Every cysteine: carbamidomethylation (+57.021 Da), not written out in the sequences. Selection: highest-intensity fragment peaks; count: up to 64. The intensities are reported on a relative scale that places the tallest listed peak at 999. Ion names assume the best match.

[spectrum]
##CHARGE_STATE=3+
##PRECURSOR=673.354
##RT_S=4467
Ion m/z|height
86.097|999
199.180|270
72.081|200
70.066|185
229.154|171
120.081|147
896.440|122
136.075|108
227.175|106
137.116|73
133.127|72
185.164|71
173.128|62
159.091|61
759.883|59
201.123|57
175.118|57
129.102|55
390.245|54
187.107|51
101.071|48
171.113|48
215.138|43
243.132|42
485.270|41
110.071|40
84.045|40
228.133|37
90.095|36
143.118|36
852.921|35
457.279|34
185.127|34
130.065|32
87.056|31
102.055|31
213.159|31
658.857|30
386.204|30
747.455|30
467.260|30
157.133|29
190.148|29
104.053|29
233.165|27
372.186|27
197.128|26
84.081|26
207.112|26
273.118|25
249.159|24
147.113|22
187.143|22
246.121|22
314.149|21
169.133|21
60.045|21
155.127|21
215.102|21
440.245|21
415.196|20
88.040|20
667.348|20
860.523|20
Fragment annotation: y1+ +R 175.118; y3+ +SK 390.245; y10++ 658.857; y12++ +SD 759.883; y13++ +W 852.921; y14++ +S 896.440; b2+ +LL 227.175; a2+ 199.180; precursor-H2O+++ 667.348; internal LS-CO 173.128; internal LS 201.123; internal EI-CO 215.138; internal EI 243.132; imm(S) 60.045; imm(E-H2O) 84.045; imm(K-NH3) 84.081; imm(L/I) 86.097; imm(N) 87.056; imm(D) 88.040; imm(E) 102.055; imm(W) 159.091
Possible sequences:
1) LLSWSDNWREILDSKR (probable, 90%)
Mods: none | Elemental formula: C90H140N26O27 | Intensity explained: 51% | Taxon: Homo sapiens | Order taken from the database: S5-D6, N7-D13, S14-K15

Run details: Species sampled: Homo sapiens. Experimental condition: strain: U2OS; material: cells; method: SILAC labelling, Q Exactive. Proteins were cut into peptides with trypsin. Fragmentation = HCD.